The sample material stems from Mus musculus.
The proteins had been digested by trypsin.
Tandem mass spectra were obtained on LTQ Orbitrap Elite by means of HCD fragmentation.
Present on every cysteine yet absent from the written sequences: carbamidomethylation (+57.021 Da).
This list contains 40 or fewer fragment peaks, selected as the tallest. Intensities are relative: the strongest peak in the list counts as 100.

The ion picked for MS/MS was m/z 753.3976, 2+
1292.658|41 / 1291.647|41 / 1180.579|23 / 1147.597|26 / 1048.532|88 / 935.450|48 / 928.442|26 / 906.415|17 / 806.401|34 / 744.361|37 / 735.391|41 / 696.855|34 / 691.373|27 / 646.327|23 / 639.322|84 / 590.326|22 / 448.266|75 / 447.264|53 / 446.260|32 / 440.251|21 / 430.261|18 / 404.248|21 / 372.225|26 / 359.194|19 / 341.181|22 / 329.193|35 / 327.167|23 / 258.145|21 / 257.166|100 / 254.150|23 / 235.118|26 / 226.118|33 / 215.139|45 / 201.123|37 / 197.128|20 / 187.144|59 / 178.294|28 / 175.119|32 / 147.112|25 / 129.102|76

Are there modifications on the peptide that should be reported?
Negative.

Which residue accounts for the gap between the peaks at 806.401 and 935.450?
For a gap of 129.049, the match is glutamate (E), with residue mass 129.043.

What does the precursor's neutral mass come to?
First m/z − 1.00728, then × 2: 1504.781 Da.

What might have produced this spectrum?
LTGSVLEDTWKEK 0.99

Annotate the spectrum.
129.10 (y1-H2O) | 147.11 (y1) | 187.14 (a2) | 197.13 (b2-H2O) | 215.14 (b2) | 254.15 (b3-H2O) | 258.15 (y2-H2O) | 341.18 (b4-H2O) | 359.19 (b4) | 404.25 (y3) | 440.25 (b5-H2O) | 590.33 (y4) | 646.33 (y11++) | 691.37 (y5) | 696.86 (y12++) | 806.40 (y6) | 935.45 (y7) | 1048.53 (y8) | 1147.60 (y9) | 1291.65 (y11) | 1292.66 (y11 iso1)

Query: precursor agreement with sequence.
The calculated m/z equals 753.3959; accordingly, the error equals +2.2 ppm.

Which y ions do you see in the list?
y1, y3, y4, y5, y6, y7, y8, y9, y11 and y12.

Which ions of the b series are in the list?
b2 and b4.

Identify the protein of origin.
Polyadenylate-binding protein-interacting protein 1 (Paip1, Q8VE62), residues 246 to 258.